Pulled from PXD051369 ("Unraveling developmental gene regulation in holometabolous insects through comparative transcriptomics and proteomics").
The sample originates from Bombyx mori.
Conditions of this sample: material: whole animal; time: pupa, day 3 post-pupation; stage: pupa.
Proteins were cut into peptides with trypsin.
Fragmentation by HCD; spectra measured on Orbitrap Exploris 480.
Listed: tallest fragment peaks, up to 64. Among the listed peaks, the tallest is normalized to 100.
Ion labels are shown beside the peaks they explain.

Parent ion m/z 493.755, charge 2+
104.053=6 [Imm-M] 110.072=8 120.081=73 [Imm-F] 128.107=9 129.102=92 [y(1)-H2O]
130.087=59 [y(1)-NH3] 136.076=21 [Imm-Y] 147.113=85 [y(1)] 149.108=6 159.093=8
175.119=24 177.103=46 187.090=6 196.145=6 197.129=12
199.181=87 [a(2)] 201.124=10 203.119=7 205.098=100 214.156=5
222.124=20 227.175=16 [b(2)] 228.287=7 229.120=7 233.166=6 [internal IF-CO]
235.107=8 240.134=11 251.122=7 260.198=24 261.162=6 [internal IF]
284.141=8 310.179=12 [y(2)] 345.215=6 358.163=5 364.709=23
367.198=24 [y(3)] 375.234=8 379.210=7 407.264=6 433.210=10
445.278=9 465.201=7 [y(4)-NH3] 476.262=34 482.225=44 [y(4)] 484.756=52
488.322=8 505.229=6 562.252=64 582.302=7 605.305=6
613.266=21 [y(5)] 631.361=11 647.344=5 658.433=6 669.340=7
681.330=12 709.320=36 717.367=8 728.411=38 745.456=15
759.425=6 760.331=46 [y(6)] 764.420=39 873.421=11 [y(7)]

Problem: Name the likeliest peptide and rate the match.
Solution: IIFMN(deam)GYK
Confidence: almost certain

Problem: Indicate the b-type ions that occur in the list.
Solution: b2.

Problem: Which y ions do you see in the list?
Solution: y1, y2, y3, y4, y5, y6 and y7.

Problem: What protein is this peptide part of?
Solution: V-type proton ATPase subunit a (A0A8R2R0B6), residues 540 to 547 (not unique: other genes encoding it, 4).

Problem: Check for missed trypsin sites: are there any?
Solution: There are none.